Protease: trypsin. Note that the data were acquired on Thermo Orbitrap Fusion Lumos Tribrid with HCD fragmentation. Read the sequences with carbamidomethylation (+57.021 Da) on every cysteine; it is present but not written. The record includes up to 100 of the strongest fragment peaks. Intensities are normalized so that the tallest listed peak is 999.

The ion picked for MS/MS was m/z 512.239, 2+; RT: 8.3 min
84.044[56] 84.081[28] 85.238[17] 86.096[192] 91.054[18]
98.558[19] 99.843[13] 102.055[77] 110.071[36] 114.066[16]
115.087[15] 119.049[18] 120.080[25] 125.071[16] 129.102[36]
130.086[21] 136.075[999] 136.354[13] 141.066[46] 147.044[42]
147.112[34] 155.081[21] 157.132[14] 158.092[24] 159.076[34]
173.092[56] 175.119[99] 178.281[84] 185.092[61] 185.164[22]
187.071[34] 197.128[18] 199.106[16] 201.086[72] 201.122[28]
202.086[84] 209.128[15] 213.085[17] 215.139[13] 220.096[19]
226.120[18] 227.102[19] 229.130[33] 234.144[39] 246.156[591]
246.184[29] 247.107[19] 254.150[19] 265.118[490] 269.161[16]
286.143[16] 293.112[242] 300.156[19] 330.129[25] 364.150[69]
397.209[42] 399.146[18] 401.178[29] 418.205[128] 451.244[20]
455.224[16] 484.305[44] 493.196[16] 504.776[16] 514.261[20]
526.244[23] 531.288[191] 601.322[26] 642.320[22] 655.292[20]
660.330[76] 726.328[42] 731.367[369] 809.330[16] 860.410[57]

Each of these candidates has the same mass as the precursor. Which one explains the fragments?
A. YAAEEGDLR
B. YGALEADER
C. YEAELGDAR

C - YEAELGDAR. b and y ions matched in the spectrum: 2 for A, 2 for B and 10 for C.

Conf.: 99%
Peak annotations: E-H2O immonium = 84.044; L/I immonium = 86.096; E immonium = 102.055; Y immonium = 136.075; y1-NH3+ = 158.092; internal DA-CO = 159.076; internal EA-CO = 173.092; y1+ = 175.119; internal DA = 187.071; internal EA = 201.086; y2-NH3+ = 229.130; y2+ = 246.156; a2+ = 265.118; b2+ = 293.112; internal ELG = 300.156; internal EAE = 330.129; b3+ = 364.150; y4-NH3+ = 401.178; y4+ = 418.205; b4+ = 493.196; y5-NH3+ = 514.261; y5+ = 531.288; y6-H2O+ = 642.320; y6+ = 660.330; y7+ = 731.367; y8+ = 860.410